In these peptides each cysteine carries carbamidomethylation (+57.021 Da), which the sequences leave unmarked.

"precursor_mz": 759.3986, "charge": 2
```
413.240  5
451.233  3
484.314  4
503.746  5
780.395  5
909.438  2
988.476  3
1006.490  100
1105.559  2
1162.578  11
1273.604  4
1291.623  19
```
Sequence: LIEGVPETLDM[Dioxidation]LR
How sure: 85%
Mods: dioxidation on M11
Formula: C65H112N16O23S
Matched intensity: 98%
Measured neutral mass: 1516.783 Da
Order not shown by the fragments: T8-D10, M11-R13
Identified fragments:
mz,ion
451.23,y3
780.40,y6
909.44,y7
1006.49,y8
503.75,y8 2+
1105.56,y9
1162.58,y10
1291.62,y11
413.24,b4
988.48,y8-H2O
1273.60,y11-H2O

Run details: The sample analysed here came from Arabidopsis thaliana. The proteins underwent trypsin digestion. The instrument used was Q Exactive.